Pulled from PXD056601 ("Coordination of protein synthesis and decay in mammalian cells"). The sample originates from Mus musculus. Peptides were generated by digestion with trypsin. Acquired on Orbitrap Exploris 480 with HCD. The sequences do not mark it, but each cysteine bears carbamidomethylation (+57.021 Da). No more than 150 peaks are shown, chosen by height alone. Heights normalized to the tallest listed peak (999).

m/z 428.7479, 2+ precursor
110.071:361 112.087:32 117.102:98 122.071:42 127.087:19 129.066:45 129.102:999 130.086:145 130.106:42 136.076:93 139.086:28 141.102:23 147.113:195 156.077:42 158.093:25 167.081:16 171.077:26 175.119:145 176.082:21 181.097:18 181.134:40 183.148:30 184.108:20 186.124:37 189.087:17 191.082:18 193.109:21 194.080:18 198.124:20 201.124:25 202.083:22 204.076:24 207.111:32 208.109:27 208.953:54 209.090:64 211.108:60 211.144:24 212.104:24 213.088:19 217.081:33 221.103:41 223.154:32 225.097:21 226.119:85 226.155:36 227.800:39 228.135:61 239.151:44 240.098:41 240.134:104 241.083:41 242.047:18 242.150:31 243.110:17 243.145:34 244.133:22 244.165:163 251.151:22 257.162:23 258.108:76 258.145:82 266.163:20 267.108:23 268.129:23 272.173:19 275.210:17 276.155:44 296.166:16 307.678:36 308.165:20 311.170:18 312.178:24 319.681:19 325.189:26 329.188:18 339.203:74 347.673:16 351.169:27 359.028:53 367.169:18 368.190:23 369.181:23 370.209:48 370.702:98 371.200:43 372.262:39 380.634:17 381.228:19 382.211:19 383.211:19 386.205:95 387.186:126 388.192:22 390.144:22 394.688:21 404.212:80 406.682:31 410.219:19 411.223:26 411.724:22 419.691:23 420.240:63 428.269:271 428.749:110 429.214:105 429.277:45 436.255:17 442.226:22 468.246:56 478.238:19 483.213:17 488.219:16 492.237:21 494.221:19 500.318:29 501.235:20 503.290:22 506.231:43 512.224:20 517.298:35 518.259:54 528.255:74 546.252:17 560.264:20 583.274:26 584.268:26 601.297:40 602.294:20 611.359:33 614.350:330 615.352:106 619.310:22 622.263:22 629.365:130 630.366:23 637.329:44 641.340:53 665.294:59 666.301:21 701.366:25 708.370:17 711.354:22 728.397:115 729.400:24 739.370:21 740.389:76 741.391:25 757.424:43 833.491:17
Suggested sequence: KNPIQEK
Confidence in the match: 99%
Modified residues: none | Chemical formula: C37H65N11O12 | Bonds covered: 6 of 6 | Protein match: Activating signal cointegrator 1 complex subunit 1 (Ascc1, Q9D8Z1) | Residues: 18-24 | Order taken from the database: none
Peak annotations:
ion	m/z
y1-H2O	129.102
y5	614.350
y1	147.113
y1-NH3	130.086
y3-NH3	387.186
y6	728.397
p++	428.749
y5 M+1	615.352
y3-H2O	386.205
b2-NH3	226.119
y2-H2O	258.145
y3	404.212
PIQ internal	339.203
PIQE internal	468.246
y2	276.155
y1-H2O M+1	130.106
y5++	307.678
y4	517.298
b2	243.145
NPI internal	325.189
y6 M+1	729.400
y3-NH3 M+1	388.192
b4-NH3	436.255